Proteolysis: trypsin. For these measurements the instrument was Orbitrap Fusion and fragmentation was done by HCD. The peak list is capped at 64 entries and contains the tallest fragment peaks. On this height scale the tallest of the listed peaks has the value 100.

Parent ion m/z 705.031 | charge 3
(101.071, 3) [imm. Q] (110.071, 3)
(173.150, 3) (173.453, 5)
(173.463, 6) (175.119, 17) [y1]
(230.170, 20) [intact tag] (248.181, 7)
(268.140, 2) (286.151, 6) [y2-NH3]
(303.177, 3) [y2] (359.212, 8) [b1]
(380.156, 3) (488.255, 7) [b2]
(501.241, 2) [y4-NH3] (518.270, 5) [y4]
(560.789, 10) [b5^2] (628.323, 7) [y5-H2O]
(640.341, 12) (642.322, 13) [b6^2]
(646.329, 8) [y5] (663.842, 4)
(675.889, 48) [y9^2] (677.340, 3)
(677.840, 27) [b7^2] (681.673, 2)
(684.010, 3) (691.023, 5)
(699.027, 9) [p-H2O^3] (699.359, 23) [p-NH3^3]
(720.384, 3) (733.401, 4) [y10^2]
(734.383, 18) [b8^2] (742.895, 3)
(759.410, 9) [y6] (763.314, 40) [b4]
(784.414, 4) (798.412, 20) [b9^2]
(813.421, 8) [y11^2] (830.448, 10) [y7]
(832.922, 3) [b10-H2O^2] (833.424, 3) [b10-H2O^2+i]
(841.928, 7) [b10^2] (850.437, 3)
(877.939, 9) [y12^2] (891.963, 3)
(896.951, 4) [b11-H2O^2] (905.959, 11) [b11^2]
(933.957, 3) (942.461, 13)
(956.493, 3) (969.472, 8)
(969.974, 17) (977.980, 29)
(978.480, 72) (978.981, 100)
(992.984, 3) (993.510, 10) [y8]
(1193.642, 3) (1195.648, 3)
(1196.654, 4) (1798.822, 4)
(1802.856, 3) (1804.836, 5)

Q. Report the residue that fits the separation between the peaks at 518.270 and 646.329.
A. It works out to 128.059, which fits glutamine (Q) (residue mass 128.059).

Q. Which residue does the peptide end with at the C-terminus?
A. R = arginine.

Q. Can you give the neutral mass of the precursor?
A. It comes to 2112.071 Da, via (m/z − 1.00728) × 3.

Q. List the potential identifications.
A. [TMT6plex]-EEC[Carbamidomethyl]DK[TMT6plex]YALQSQQR - very strong

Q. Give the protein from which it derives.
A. 3-ketoacyl-CoA thiolase, mitochondrial (ACAA2, P42765), residues 177 to 189.

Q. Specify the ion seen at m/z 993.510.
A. The identity of the m/z 993.510 peak is y8: the last 8 residues (YALQSQQR), charge 1+.

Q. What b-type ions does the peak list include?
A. b1, b2, b4, b5, b6, b7, b8, b9, b10 and b11.

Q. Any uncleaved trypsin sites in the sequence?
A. 1 missed, following K5.